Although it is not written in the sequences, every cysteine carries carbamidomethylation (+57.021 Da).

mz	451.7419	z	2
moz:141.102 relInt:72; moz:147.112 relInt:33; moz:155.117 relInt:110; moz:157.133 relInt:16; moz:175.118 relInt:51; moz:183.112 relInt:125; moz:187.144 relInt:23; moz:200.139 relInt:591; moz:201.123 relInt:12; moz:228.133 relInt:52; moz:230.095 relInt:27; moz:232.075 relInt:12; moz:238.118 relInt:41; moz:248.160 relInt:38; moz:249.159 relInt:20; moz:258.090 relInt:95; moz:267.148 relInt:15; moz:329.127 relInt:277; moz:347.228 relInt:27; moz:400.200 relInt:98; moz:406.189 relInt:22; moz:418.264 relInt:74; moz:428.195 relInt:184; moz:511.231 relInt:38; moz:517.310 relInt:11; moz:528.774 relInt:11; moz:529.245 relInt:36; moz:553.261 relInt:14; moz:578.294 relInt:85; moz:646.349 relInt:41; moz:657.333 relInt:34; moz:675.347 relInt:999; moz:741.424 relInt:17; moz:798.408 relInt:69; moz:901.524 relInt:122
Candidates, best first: {"NIPCAVTK": "99%"}
Molecular formula: C38H67N11O12S | Theoretical neutral mass: 901.4691 Da | Error: +0.1 ppm | Intensity explained: 74% | Species: Homo sapiens
Explained peaks:
y1 +K 147.11
y2 +T 248.16
y3 +V 347.23
y4 +A 418.26
y5 +C 578.29
y6 +P 675.35
b2 +NI 228.13
y4-17^2+ 201.12
y6-18 657.33
a2 200.14
int. PC-28 230.10
int. CA 232.08
int. PC 258.09
int. PCA 329.13
int. PCAV 428.20
int. PCAVT 529.25

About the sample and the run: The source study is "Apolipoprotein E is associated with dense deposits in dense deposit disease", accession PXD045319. Species of origin: Homo sapiens. The proteins had been digested by trypsin.